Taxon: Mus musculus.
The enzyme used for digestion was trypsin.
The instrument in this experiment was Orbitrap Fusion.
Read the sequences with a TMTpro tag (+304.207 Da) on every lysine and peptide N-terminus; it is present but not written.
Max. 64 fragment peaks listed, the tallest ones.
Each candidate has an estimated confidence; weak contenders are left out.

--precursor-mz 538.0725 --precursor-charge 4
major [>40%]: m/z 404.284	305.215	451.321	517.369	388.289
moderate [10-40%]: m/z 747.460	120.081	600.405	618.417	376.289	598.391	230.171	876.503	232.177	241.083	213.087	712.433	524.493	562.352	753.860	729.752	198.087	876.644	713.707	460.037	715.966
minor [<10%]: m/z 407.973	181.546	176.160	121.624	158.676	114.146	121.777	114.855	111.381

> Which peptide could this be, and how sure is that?
VITEEEKNFK
Confidence in the match: 99%

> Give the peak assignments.
y(1) = 451.321, y(2) = 598.391, y(3) = 712.433, b(1) = 404.284, b(2) = 517.369, b(3) = 618.417, b(4) = 747.460, b(5) = 876.503, b(3)-18 = 600.405, a(1) = 376.289, internal EK = 562.352, imm. F = 120.081, cleaved tag = 305.215

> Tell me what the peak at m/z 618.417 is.
m/z 618.417 is identified as b(3), representing the first 3 residues (VIT), charge 1+.

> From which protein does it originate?
Large ribosomal subunit protein eL13 (Rpl13, P47963), residues 168 to 177.

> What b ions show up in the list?
b1, b2, b3, b4 and b5.

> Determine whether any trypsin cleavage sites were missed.
It contains 1, located after K7.